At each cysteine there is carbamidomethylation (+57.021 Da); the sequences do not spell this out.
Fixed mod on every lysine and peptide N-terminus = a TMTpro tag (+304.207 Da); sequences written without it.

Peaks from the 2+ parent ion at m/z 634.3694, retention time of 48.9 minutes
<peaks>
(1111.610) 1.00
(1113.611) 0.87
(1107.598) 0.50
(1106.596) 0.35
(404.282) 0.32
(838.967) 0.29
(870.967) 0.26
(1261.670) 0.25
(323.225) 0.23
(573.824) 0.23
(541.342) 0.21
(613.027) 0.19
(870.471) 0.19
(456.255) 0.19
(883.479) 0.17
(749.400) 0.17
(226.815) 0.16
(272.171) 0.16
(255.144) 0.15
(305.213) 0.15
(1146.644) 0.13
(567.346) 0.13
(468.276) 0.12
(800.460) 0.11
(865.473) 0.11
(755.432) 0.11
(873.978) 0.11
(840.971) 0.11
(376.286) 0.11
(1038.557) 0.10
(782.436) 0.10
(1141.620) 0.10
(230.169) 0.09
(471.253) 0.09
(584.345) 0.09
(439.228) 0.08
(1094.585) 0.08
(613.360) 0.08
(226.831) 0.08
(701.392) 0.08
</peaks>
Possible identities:
#1 YVSQTIPR 0.90
Mods: only the fixed ones; Precursor error: -1.1 ppm; Bonds covered: 5 of 7; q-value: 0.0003; Source protein: Probable chemoreceptor glutamine deamidase CheD (cheD, Q6MJE9); Observed mass: 1266.724 Da
Identified fragments:
| m/z | ion |
|---|---|
| 272.17 | y2 |
| 701.39 | y6 |
| 800.46 | y7 |
| 468.28 | b1 |
| 567.35 | b2 |
| 782.44 | b4 |
| 883.48 | b5 |
| 255.14 | y2-NH3 |
| 865.47 | b5-H2O |
| 305.21 | whole tag |

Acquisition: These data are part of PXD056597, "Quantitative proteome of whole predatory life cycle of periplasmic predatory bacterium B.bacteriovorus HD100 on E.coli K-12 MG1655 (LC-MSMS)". The sample derives from Bdellovibrio bacteriovorus HD100. Conditions of this sample: strain: HD100 and K-12 MG1655; material: cell pellet; genotype: wild type; medium: Ca/HEPES buffer. Cleavage enzyme: trypsin. Spectra from Orbitrap Fusion Lumos.